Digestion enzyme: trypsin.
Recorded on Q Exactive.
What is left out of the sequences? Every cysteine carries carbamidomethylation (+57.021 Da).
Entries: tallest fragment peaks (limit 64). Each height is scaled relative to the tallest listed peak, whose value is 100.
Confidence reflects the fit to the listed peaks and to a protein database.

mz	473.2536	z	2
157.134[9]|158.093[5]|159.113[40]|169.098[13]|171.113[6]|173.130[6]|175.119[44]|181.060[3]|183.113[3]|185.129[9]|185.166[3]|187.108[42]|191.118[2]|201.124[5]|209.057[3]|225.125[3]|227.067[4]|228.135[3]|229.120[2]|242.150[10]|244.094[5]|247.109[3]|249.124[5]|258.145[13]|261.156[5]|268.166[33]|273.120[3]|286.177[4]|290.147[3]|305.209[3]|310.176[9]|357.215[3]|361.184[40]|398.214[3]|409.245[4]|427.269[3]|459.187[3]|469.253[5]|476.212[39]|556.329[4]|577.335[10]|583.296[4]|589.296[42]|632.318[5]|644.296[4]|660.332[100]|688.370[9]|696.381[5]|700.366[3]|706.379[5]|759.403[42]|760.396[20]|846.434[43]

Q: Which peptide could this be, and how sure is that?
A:
1) VSVAIDADR: very high, 99%

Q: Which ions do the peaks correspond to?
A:
157.134	int. AI-CO
158.093	y1-NH3
159.113	a2
169.098	b2-H2O
171.113	int. VA
175.119	y1
185.129	int. AI
187.108	b2
201.124	int. ID-CO
229.120	int. ID
258.145	int. SVA
268.166	b3-H2O
273.120	y2-NH3
286.177	b3
290.147	y2
357.215	b4
361.184	y3
459.187	y4-NH3
476.212	y4
589.296	y5
660.332	y6
759.403	y7
846.434	y8

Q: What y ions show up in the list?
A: y1, y2, y3, y4, y5, y6, y7 and y8.